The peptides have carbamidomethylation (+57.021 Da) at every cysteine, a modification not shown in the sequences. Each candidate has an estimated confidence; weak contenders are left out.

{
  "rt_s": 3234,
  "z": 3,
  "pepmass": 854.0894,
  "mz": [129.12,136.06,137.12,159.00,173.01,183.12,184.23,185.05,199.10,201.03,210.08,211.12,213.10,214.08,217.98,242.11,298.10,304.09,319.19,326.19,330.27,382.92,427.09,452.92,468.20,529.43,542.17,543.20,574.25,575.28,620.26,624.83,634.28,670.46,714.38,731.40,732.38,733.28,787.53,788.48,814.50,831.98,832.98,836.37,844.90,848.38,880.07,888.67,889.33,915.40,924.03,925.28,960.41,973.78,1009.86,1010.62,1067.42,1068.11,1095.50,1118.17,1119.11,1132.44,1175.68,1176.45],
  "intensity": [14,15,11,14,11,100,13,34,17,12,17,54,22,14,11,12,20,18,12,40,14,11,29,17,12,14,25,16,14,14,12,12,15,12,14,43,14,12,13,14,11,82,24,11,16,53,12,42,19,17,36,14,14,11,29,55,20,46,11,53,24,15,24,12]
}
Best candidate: PLDTDGDALPTYLLDREQNNTAK (confidence 99%)
Modifications: none | Precursor mass error: +0.4 ppm | Intensity explained: 49% | Measured neutral mass: 2559.246 Da | Residues the ladder does not order: P1-L2, G6-D7, P10-D15, R16-N20, A22-K23
Ions assigned: a2 183.12 | y14 2+ 831.98 | b2 211.12 | precursor-H2O 3+ 848.38 | y20 2+ 1118.17 | y15 2+ 888.67 | b3 326.19 | y16 2+ 924.03 | y18 2+ 1009.86 | b4 427.09 | b5 542.17 | y21 2+ 1175.68 | y19 2+ 1067.42 | a3 298.10 | immonium Y 136.06 | y1-H2O 129.12 | y8 960.41 | b7 714.38 | y2-NH3 201.03 | y3 319.19 | y2 217.98

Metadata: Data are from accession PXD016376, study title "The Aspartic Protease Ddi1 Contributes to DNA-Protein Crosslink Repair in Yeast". Sample source (organism): Saccharomyces cerevisiae. Chromatin pellets in 8 M urea, reduced/alkylated, Benzonase plus LysC then trypsin digestion, C18 desalting; 50 cm C18 nano-LC (nLC1000) on Orbitrap Fusion, HCD/EThcD fragmentation, ion-trap MS/MS, SILAC quantification. Recorded for this sample: material: chromatin fraction. The proteins had been digested by trypsin. The measurements used Orbitrap Fusion as the mass spectrometer and HCD for fragmentation. Fragments were measured at unit resolution, so match them within 0.5 m/z.